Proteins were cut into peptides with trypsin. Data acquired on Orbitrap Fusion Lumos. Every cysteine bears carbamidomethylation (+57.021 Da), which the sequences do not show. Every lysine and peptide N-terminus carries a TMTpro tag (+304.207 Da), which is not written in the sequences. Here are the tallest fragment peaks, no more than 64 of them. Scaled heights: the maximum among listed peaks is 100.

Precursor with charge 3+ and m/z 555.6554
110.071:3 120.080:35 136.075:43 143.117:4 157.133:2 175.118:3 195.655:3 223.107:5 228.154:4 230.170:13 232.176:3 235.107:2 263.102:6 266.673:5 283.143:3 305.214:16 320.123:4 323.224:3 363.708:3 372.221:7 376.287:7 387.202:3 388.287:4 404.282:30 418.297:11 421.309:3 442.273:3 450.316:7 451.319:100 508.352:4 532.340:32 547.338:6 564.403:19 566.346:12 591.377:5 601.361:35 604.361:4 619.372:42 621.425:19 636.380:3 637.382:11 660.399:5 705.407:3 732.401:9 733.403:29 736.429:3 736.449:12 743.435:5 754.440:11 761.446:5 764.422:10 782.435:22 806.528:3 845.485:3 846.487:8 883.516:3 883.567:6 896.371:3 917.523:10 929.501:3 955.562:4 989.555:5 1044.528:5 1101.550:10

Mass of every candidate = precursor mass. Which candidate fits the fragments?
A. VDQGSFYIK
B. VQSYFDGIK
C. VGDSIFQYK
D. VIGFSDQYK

Option B. How many b and y ions does each candidate match? 4 for A, 12 for B, 2 for C and 2 for D.

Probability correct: 0.99
Marked peaks: 120.08 imm F | 136.08 imm Y | 235.11 int FD-CO | 263.10 int FD | 305.21 intact tag | 320.12 int FDG | 376.29 a1 | 404.28 b1 | 451.32 y1 | 532.34 b2 | 564.40 y2 | 591.38 a3 | 601.36 b3-H2O | 619.37 b3 | 621.43 y3 | 736.45 y4 | 754.44 a4 | 764.42 b4-H2O | 782.44 b4 | 883.52 y5 | 929.50 b5 | 1044.53 b6 | 1101.55 b7
Probably co-isolated: LEGELALADK, 3+, precursor 556.33. Ions: 547.34 b2 | 566.35 y2 | 604.36 b3 | 637.38 y3 | 733.40 b4 | 846.49 b5 | 917.52 b6